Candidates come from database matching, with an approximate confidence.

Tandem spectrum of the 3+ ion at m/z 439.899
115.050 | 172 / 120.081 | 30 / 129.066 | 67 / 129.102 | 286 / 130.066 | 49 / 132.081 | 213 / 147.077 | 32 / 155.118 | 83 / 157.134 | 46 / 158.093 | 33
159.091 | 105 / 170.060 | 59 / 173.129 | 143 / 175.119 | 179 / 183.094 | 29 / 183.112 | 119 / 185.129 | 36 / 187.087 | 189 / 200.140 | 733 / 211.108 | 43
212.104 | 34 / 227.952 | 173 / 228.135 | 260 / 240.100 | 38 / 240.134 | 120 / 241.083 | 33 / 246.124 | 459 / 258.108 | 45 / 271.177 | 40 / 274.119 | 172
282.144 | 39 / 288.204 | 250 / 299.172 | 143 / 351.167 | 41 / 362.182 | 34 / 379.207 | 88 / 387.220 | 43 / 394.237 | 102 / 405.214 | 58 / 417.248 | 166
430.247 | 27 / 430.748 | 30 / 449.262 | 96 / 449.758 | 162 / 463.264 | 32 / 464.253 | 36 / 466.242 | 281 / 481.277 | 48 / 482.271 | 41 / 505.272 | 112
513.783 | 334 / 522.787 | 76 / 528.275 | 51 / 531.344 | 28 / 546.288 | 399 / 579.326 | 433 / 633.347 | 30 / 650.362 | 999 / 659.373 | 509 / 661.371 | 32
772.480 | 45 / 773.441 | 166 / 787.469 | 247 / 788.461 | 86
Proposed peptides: {"SWEQKLEEIR": "99%"}
Molecular formula: C58H92N16O19
Monoisotopic mass: 1316.6725 Da
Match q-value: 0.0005
Measured neutral mass: 1316.675 Da
Order not fixed by the main ion series: S1-W2, E3-Q4
Peak labels:
175.119	y1
288.204	y2
417.248	y3
546.288	y4
659.373	y5
787.469	y6
394.237	y6^2
522.787	y8^2
274.119	b2
158.093	y1-17
271.177	y2-17
528.275	y4-18
449.262	y7-18^2
449.758	y7-17^2
513.783	y8-18^2
246.124	a2
159.091	immonium W
Likely co-fragmented peptide: NLALSGFR [z=2] - b2 228.135, b3 299.172, y3 379.207, y4 466.242, y5 579.326, y6 650.362

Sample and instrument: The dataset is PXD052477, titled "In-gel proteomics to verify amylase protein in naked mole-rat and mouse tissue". Species in the dataset: Mus musculus and Heterocephalus glaber. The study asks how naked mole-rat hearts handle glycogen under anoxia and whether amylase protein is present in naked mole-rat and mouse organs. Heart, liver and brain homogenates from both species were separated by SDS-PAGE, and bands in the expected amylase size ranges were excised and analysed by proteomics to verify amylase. Tissue homogenized in RIPA, SDS-PAGE, gel bands (22-65 kDa) excised, reduced, alkylated, trypsin digested, StageTip cleanup; nanoLC C18 on Orbitrap Exploris 480 with FAIMS (-40/-60 V), DDA top 12. Conditions of this sample: extract: in-gel tryptic digest. The digest was prepared with trypsin. MS2 spectra: HCD, acquired on Orbitrap Exploris 480.